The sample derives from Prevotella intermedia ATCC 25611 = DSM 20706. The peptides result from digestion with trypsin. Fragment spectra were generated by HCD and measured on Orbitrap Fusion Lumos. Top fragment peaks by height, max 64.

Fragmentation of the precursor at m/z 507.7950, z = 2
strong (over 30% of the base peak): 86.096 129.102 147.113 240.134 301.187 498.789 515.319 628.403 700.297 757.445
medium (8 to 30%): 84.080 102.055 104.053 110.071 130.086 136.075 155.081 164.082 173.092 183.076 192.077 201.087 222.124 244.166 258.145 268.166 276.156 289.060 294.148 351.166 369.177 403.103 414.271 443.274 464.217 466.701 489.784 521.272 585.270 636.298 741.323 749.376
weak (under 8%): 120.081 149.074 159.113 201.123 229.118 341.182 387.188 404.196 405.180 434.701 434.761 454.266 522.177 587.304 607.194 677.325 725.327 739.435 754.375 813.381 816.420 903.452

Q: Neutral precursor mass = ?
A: Using (m/z − 1.00728) × 2, the mass is 1013.575 Da.

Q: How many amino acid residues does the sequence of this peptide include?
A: Peptide length = 9 residues.

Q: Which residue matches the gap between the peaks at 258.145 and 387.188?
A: The separation is 129.043, consistent with glutamate (E) at residue mass 129.043.

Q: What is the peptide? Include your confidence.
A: EKEITIGPK
Confidence: high, 99%

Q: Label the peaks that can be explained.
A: [(84.080, "K-NH3 immonium"), (86.096, "L/I immonium"), (102.055, "a(1)"), (129.102, "y(1)-H2O"), (130.086, "y(1)-NH3"), (147.113, "y(1)"), (155.081, "int GP"), (240.134, "b(2)-H2O"), (244.166, "y(2)"), (258.145, "b(2)"), (268.166, "int IGP"), (301.187, "y(3)"), (369.177, "b(3)-H2O"), (387.188, "b(3)"), (414.271, "y(4)"), (434.761, "y(8)-NH3 2+"), (443.274, "y(8) 2+"), (498.789, "parent-H2O 2+"), (515.319, "y(5)"), (628.403, "y(6)"), (739.435, "y(7)-H2O"), (757.445, "y(7)")]

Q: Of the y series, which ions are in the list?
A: y1, y2, y3, y4, y5, y6, y7 and y8.

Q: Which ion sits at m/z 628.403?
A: The signal at m/z 628.403 corresponds to y(6), namely the last 6 residues (ITIGPK), charge 1+.